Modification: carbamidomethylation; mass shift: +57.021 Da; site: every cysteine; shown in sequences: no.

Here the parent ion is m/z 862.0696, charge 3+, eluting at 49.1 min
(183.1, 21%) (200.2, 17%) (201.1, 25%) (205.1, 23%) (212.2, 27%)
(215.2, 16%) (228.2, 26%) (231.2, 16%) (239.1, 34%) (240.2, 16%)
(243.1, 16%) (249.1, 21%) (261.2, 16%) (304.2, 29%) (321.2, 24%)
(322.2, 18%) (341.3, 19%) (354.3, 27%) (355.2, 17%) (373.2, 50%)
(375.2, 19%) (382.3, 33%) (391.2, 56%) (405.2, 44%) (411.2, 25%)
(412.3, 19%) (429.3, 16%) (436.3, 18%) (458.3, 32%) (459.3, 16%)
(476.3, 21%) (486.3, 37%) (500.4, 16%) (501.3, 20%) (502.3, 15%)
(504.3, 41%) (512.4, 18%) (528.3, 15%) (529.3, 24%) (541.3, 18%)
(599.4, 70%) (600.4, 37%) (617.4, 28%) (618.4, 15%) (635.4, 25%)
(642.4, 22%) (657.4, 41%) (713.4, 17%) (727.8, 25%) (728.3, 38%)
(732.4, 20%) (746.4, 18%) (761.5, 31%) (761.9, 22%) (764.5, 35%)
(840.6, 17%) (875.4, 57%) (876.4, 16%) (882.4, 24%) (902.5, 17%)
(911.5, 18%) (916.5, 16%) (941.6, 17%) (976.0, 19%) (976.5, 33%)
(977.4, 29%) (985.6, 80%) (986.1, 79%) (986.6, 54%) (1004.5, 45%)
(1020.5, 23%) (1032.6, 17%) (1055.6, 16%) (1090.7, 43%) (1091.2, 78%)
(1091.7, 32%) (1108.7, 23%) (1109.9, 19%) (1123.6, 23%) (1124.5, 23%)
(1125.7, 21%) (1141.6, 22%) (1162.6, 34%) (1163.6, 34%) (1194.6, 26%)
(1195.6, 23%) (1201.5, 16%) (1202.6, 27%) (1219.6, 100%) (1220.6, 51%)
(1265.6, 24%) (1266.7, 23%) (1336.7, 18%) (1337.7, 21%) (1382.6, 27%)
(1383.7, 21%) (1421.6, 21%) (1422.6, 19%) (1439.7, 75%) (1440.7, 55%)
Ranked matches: {"EFNILFGPNIGYGGTEFEYDSSK": "99%"}
Modifications: none | Chemical formula: C119H166N26O39 | Precursor neutral mass: 2583.187 Da | Order not shown by the fragments: E1-N3, P8-N9, Y12-G13, G14-T15, S21-K23
Peak labels:
mz,ion
1219.6,y11 or b22++
1439.7,y13
599.4,y5
875.4,y7
391.2,b3
1440.7,y13 iso1
373.2,b3-H2O
1004.5,y8
504.3,b4
728.3,y6
486.3,b4-H2O
600.4,y5 iso1
764.5,b6
1162.6,y10
617.4,b5
1202.6,b11
1382.6,y12
321.2,y3
882.4,y16++
1123.6,b20-H2O++
249.1,a2
476.3,a4
1383.7,y12 iso1
746.4,b6-H2O
436.3,y4
1032.6,b9
876.4,y7 iso1
618.4,b5 iso1

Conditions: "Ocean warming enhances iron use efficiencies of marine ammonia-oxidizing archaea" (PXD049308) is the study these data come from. This one is from Nitrosopumilus maritimus SCM1. Sample conditions: strain: SCM1; material: whole cells; medium: trace metal clean medium with 1 mM ammonia. Peptides were produced with trypsin as the protease. Data were collected on Orbitrap Fusion. Fragment masses are of low resolution, good to about 0.5 m/z.